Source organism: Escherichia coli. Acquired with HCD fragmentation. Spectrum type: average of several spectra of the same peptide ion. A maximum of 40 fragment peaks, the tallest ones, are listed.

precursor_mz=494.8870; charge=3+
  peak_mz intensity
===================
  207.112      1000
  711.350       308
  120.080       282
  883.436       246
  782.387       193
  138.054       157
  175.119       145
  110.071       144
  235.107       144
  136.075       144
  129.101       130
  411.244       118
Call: SFM[+15.9949]AM[+15.9949]TAGNEHVR
Chance of being right: 0.99
Alternative assignments: n/a
Calculated monoisotopic mass: 1481.6391 Da
Explained intensity: 86%
Bond coverage: 6 of 12
Order not fixed by the main ion series: S1-F2, M3-M5, G8-E10, H11-V12
Fragment annotation: y1 = 175.119 | y3 = 411.244 | y6 = 711.350 | y7 = 782.387 | y8 = 883.436 | b2 = 235.107 | a2 = 207.112 | imm(H) = 110.071 | imm(F) = 120.080